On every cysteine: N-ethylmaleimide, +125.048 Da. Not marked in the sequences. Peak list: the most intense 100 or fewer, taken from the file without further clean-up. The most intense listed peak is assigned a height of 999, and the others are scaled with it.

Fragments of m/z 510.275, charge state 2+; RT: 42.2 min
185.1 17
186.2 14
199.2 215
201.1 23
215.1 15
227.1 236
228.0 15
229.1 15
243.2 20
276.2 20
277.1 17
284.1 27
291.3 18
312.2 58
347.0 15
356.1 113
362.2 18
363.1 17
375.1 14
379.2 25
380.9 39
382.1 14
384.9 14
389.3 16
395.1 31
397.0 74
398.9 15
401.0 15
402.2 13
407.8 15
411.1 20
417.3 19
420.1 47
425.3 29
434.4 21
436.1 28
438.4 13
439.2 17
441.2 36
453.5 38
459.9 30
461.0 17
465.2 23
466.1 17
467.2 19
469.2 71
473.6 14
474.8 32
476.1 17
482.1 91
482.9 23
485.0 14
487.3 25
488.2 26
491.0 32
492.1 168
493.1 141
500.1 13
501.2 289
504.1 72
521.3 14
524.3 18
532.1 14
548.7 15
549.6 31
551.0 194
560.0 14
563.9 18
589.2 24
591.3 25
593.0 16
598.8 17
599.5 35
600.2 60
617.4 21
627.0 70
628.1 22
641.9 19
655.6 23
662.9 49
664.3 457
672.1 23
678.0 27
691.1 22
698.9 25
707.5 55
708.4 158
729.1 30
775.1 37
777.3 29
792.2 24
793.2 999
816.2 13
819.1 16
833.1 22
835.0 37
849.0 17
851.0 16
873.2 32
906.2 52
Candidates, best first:
1. LLEIMEGSK [0.99]
Modifications: none
Calculated monoisotopic mass: 1018.5369 Da
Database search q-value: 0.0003
Stretches of unproven order: E6-K9
Peaks accounted for: y4 at 420.1 | y5 at 551.0 | y6 at 664.3 | y7 at 793.2 | b2 at 227.1 | b3 at 356.1 | b4 at 469.2 | b5 at 600.2 | a2 at 199.2 | a4 at 441.2 | precursor-H2O^2 at 501.2

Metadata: The protein sample was treated with trypsin for digestion. Acquired on Orbitrap Fusion Lumos with CID. Fragment m/z values are accurate only to about 0.5.